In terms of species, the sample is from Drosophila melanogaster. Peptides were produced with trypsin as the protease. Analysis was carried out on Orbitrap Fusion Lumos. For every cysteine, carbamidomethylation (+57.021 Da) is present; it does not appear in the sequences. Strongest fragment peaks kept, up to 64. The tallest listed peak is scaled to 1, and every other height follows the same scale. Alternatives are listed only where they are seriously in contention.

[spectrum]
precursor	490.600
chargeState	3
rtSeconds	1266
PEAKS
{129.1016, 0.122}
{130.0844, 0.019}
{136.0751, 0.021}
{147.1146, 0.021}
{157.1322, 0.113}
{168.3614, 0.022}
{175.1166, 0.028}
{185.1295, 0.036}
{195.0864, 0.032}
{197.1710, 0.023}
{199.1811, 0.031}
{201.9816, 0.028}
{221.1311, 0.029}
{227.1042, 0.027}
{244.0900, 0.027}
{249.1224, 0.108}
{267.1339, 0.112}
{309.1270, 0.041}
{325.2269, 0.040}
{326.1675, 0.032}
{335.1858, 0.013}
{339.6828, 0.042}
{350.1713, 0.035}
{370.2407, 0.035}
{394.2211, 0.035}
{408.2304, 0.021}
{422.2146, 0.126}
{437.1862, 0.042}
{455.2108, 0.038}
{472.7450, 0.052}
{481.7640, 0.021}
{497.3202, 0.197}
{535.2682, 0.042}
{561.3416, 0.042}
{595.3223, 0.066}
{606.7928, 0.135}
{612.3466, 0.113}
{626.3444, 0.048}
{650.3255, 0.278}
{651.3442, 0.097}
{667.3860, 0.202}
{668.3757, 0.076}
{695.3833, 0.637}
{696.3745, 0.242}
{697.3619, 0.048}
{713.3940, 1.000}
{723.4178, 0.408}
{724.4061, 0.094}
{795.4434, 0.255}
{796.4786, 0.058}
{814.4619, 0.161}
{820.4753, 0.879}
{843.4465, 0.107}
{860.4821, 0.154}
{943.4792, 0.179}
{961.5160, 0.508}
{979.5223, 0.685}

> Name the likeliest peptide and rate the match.
1) HGNLIDPPEPKPR: 98%

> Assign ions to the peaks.
* 175.1166 = y1
* 497.3202 = y4
* 723.4178 = y6
* 820.4753 = y7
* 195.0864 = b2
* 309.1270 = b3
* 422.2146 = b4
* 650.3255 = b6
* 394.2211 = a4

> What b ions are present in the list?
b2, b3, b4 and b6.